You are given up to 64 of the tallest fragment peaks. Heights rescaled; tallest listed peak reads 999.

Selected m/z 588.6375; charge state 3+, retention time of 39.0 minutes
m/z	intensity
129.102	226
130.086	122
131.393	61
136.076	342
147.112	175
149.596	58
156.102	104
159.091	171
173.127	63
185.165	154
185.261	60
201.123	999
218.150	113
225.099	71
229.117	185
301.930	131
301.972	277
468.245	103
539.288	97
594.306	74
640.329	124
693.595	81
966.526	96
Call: DLTWSHASLITASYAK
Confidence in the match: 0.90
Modified residues: none
Chemical formula: C80H122N20O25
Precursor mass error: +0.9 ppm
Share of listed intensity explained: 70%
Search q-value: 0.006
Precursor neutral mass: 1762.891 Da
Order not fixed by the main ion series: D1-L2, T3-I10, S13-Y14
Identified fragments:
* 129.10 = y1-H2O
* 130.09 = y1-NH3
* 136.08 = imm. Y
* 147.11 = y1
* 159.09 = imm. W
* 201.12 = a2
* 218.15 = y2
* 225.10 = int SH
* 229.12 = b2
* 468.25 = y4
* 539.29 = y5
* 640.33 = y6

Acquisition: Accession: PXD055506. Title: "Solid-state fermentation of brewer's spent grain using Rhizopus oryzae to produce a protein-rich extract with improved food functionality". The study's record names Hordeum vulgare and Rhizopus arrhizus. Experimental condition: treatment: solid-state fermentation with Rhizopus oryzae. Proteins were digested with trypsin. The spectra come from Q Exactive HF, and fragmentation was by HCD.